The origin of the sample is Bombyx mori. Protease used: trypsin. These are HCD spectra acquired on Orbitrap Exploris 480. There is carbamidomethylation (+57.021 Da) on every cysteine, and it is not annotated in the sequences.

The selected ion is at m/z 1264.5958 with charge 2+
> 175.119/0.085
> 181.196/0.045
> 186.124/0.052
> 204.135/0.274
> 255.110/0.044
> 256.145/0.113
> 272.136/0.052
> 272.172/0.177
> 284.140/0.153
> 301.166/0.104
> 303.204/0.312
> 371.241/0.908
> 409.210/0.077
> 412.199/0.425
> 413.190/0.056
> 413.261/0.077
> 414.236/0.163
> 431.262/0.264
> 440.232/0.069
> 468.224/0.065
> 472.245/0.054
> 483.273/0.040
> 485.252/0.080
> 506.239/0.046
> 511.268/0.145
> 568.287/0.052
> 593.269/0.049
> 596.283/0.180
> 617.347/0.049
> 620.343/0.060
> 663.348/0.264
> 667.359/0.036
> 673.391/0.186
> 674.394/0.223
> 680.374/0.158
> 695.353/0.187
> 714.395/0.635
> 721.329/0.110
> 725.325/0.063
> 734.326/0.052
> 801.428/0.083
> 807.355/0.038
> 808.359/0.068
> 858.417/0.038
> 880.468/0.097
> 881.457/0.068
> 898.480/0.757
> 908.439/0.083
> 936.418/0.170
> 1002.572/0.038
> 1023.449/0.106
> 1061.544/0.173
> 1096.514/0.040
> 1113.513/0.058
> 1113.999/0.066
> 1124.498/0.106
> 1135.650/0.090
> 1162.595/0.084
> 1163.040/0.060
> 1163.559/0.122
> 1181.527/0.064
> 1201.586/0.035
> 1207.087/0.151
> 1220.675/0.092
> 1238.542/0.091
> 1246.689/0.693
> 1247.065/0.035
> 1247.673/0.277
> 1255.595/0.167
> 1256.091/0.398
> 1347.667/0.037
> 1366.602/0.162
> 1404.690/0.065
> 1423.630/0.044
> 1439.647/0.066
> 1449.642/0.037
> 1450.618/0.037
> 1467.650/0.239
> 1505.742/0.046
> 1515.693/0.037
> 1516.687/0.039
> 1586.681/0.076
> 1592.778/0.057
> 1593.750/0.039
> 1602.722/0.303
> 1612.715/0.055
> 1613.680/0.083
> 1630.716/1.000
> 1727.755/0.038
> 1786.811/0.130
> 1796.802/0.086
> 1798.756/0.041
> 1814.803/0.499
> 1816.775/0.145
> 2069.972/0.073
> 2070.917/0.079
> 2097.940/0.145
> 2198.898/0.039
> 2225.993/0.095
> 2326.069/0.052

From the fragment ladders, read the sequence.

The neutral mass is 2527.177 Da for the 2+ precursor at m/z 1264.5958.

Stepping through the y ions from the C-terminus, beginning from water plus a proton (19.018):
y2 204.135: +185.117 = perhaps G + K (order unknown)
y3 303.204: +99.069 = V
y4 431.262: +128.058 = Q
y5 617.347: +186.085 = W
y6 714.395: +97.048 = P
y7 801.428: +87.033 = S
y8 898.480: +97.052 = P
y9 1061.544: +163.064 = Y
y10 1162.595: +101.051 = T
y12 1347.667: +185.072 = perhaps A + N, or G + Q (order unknown)
y13 1404.690: +57.023 = G
y14 1505.742: +101.052 = T
y15 1592.778: +87.036 = S
Final y -> MH+: 935.41 = an unresolved gap

b-ion series, N-terminus onward, starting at 1.007 (a proton):
b2 272.136: +271.129 = perhaps D + R (order unknown)
b4 506.239: +234.103 = perhaps A + Y, or F + S, or H + P (order unknown)
b5 593.269: +87.030 = S
b6 721.329: +128.060 = Q
b7 808.359: +87.030 = S
b8 936.418: +128.059 = Q
b9 1023.449: +87.031 = S
b10 1124.498: +101.049 = T
b11 1181.527: +57.029 = G
b12 1238.542: +57.015 = G
b13 1366.602: +128.060 = Q
b14 1467.650: +101.048 = T
b15 1630.716: +163.066 = Y
b16 1727.755: +97.039 = P
b17 1814.803: +87.048 = S
b19 2097.940: +283.137 = perhaps P + W (order unknown)
b20 2225.993: +128.053 = Q
Between the last b ion and the whole peptide (MH+ - H2O): 284.18 = perhaps K + R (order unknown)

Reading, N- to C-terminus: [gap 271.129][gap 234.103]SQSQSTGGQTYPSPWQV[gap 185.117] (unresolved stretches are given as masses).

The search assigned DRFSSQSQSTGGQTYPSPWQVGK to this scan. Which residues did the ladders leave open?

DR weighs 271.128, for the gap of 271.129.
FS weighs 234.100, for the gap of 234.103.
GK weighs 185.116, for the gap of 185.117.
Whole peptide: calculated 2527.173 Da, measured 2527.177.

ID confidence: 0.99
Fragment ions:
y2-H2O	186.124
y2	204.135
b2-NH3	255.110
internal PW-CO	256.145
b2	272.136
internal PW	284.140
y3	303.204
internal PWQ	412.199
y4-NH3	414.236
y4	431.262
internal PSPW	468.224
b4	506.239
internal PWQV	511.268
internal PWQVG	568.287
b5	593.269
internal PSPWQ	596.283
y5	617.347
internal PSPWQV	695.353
y6	714.395
b6	721.329
b14-H2O^2+	725.325
b14^2+	734.326
y7	801.428
b15-NH3^2+	807.355
b7	808.359
y8-H2O	880.468
y8-NH3	881.457
y8	898.480
b8	936.418
b9	1023.449
y9	1061.544
b10	1124.498
y10	1162.595
b21^2+	1163.040
b11	1181.527
y22^2+	1207.087
b12	1238.542
prec-H2O^2+	1255.595
prec-NH3^2+	1256.091
y12	1347.667
b13	1366.602
y13	1404.690
a14	1439.647
b14-H2O	1449.642
b14-NH3	1450.618
b14	1467.650
y14	1505.742
y15	1592.778
a15	1602.722
b15-H2O	1612.715
b15-NH3	1613.680
b15	1630.716
b16	1727.755
a17	1786.811
b17-H2O	1796.802
b17	1814.803
b19	2097.940
b20	2225.993